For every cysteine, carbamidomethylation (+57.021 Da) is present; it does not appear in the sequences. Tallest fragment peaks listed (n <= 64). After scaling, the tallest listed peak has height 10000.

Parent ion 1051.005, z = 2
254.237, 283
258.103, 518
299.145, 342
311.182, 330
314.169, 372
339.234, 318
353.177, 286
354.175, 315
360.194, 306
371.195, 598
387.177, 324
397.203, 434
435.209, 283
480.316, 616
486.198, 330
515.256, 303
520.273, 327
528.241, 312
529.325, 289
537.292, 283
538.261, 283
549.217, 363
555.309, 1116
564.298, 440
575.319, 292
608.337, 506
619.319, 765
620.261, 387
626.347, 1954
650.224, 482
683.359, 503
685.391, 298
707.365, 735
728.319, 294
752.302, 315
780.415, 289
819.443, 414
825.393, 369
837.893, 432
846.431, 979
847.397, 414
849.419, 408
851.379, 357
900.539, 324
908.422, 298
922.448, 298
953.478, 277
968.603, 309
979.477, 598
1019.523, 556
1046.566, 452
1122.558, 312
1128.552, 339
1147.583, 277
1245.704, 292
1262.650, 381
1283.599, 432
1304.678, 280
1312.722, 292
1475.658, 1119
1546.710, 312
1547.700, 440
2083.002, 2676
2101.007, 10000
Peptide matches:
#1 QELALAGYEFCISTLEEK [strong, 90%]
PTMs: only the fixed ones
Molecular formula: C93H145N21O32S
Intensity explained: 49%
Bonds covered: 8 of 17
Precursor neutral mass: 2099.995 Da
Ion assignments: 314.169 [internal ELA], 353.177 [b3-H2O], 371.195 [b3], 555.309 [b5], 608.337 [b6-H2O], 619.319 [y5], 626.347 [b6], 819.443 [y7], 846.431 [b8], 922.448 [y16++], 979.477 [y8], 1122.558 [b10], 1475.658 [y12], 1546.710 [y13], 2101.007 [prec]

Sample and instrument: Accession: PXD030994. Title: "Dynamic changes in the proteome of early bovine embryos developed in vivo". The sample analysed here came from Bos taurus. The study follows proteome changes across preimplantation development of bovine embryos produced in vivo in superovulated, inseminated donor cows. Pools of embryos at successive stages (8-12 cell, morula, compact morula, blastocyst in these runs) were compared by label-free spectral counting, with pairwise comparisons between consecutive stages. Digestion enzyme: trypsin. The instrument was timsTOF Pro.